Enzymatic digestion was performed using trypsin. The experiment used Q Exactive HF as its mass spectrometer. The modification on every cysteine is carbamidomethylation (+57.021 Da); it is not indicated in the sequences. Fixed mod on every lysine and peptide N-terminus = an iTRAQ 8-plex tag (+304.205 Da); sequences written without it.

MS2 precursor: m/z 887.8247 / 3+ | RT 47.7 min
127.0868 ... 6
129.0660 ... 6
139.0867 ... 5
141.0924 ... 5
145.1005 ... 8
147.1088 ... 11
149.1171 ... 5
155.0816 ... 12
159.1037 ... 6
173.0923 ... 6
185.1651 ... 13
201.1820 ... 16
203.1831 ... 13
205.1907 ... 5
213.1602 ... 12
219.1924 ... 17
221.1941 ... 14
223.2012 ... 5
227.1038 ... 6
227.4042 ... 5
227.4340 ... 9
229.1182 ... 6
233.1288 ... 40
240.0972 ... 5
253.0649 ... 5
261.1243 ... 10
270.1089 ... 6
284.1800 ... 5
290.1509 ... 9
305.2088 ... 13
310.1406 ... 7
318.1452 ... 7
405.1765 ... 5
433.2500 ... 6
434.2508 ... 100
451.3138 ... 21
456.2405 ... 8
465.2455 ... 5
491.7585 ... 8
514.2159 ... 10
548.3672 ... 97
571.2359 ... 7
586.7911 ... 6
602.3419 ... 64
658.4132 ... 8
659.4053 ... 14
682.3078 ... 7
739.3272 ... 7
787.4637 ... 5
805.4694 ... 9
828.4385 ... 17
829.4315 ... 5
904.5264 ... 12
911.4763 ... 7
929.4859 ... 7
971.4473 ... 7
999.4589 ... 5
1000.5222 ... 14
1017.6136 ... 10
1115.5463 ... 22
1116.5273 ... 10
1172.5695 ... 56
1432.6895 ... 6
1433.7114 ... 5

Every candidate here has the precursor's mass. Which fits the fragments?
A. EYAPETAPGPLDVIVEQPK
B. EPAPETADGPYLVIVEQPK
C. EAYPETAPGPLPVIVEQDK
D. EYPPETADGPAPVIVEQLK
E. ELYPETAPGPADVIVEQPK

Option B: EPAPETADGPYLVIVEQPK. The counts of b and y ions that match are 6 for A, 13 for B, 2 for C, 3 for D and 6 for E.

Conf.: very strong
Explained peaks: y1 at 451.31, y2 at 548.37, y4 at 805.47, y5 at 904.53, y6 at 1017.61, b1 at 434.25, b3 at 602.34, b5 at 828.44, b6 at 929.49, b7 at 1000.52, b8 at 1115.55, b9 at 1172.57, b11 at 1432.69, y3-18 at 658.41, y3-17 at 659.41, y4-18 at 787.46, b6-18 at 911.48, int GP-28 at 127.09, int GP at 155.08, int TA at 173.09, int LV-28 at 185.17, int LV at 213.16, int PE at 227.10, int VE at 229.12, int PY-28 at 233.13, int PY at 261.12, int DGP at 270.11, int GPY at 318.15, int PETADG at 571.24, whole tag at 305.21